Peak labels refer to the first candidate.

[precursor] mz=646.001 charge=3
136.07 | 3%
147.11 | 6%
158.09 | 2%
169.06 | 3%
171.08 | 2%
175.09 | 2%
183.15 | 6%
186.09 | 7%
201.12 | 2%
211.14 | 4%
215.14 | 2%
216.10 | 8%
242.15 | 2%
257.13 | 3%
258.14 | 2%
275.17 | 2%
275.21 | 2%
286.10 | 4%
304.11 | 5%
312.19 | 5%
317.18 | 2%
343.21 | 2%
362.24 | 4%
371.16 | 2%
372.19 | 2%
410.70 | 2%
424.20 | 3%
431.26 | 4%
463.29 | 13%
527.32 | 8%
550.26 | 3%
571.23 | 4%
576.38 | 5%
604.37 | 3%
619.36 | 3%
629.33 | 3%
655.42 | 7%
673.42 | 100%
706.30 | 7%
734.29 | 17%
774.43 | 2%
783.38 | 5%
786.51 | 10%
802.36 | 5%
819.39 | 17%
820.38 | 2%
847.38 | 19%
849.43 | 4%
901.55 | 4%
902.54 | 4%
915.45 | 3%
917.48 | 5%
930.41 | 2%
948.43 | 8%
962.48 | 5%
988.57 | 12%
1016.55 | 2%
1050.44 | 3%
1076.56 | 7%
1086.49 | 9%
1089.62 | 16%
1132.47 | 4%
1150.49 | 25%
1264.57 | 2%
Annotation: 147.11 is y1 +K; 275.21 is y2 +K; 362.24 is y3 +S; 463.29 is y4 +T; 576.38 is y5 +L; 673.42 is y6 +P; 786.51 is y7 +I; 988.57 is y9 +SD; 1089.62 is y10 +T; 186.09 is b2 +GQ; 424.20 is b4 +TH; 571.23 is b5 +M[+15.9949]; 734.29 is b6 +Y; 847.38 is b7 +I; 948.43 is b8 +T; 1150.49 is b10 +SD; 655.42 is y6-H2O; 169.06 is b2-NH3; 783.38 is b7-CH4SO; 930.41 is b8-H2O; 1086.49 is b10-CH4SO; 1132.47 is b10-H2O; 158.09 is a2; 706.30 is a6; 819.39 is a7; 183.15 is IP-CO internal; 211.14 is IP internal; 215.14 is IT internal; 286.10 is TSD-H2O internal; 304.11 is TSD internal; 312.19 is PLT internal; 317.18 is TSK internal; 527.32 is PLTSK internal; 136.07 is imm. Y
Interpretation: GQTHM[+15.9949]YITSDIPLTSKK
ID confidence: very high, 99%
PTMs: oxidation on M5; Molecular formula: C84H138N22O28S; Calculated mass: 1934.9772 Da; Matched intensity: 78%; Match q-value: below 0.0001; Protein match: Adenosine deaminase domain-containing protein (SMACR_07113, A0A8S8ZWW9); Position in protein: 264-280; Organism: Sordaria macrospora; Neutral mass: 1934.981 Da

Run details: The sample was obtained from Sordaria macrospora. The sample: strain: R19027 (wild type); genotype: wild type; genome: PRJNA391581; material: mycelium; time: 7 days; medium: BMM liquid medium; method: trypsin digestion, pH 8. The enzyme used for digestion was trypsin.